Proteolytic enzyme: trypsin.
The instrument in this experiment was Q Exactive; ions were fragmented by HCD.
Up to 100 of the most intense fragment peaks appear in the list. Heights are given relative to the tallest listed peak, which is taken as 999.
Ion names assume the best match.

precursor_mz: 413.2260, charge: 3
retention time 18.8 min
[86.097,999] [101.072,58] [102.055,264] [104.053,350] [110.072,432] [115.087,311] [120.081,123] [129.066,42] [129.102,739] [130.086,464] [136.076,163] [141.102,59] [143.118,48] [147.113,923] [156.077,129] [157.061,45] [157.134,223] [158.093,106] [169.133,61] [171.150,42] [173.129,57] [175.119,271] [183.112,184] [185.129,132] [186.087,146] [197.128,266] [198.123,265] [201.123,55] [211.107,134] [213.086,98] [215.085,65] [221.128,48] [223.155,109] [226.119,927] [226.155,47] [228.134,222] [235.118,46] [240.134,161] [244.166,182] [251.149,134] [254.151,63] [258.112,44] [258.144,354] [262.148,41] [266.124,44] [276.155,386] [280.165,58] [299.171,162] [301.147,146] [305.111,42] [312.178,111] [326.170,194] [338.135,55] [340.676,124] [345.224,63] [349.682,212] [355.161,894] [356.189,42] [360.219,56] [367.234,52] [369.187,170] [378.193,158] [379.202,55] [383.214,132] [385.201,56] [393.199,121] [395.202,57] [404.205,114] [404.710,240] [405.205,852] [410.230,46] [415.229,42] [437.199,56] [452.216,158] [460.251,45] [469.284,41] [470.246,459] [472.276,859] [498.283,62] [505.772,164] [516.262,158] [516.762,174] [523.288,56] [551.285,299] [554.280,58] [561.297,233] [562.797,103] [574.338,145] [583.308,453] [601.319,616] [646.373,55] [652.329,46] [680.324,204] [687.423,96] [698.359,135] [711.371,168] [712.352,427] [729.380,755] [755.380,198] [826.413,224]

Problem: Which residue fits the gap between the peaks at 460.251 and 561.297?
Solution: The gap comes to 101.046. The residue that fits is threonine (T), residue mass 101.048.

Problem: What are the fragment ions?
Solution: 175.12 -> y(1)+ +R | 345.22 -> y(3)+ +AV | 460.25 -> y(4)+ +D | 561.30 -> y(5)+ +T | 698.36 -> y(6)+ +H | 349.68 -> y(6)++ | 755.38 -> y(7)+ +G | 378.19 -> y(7)++ | 826.41 -> y(8)+ +A | 505.77 -> y(10)++ +AL | 562.80 -> y(11)++ +N | 228.13 -> b(2)+ +LN | 299.17 -> b(3)+ +A | 158.09 -> y(1)-NH3+ | 340.68 -> y(6)-H2O++ | 369.19 -> y(7)-H2O++ | 404.71 -> y(8)-H2O++ | 554.28 -> y(11)-NH3++ | 211.11 -> b(2)-NH3+ | 523.29 -> b(6)-NH3+ | 266.12 -> internal AGH | 86.10 -> immonium L/I | 110.07 -> immonium H

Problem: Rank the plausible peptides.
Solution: {"LNALAGHTDAVR": "high"}

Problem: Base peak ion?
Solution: At m/z 86.097: immonium L/I, corresponding to the immonium ion of leucine or isoleucine.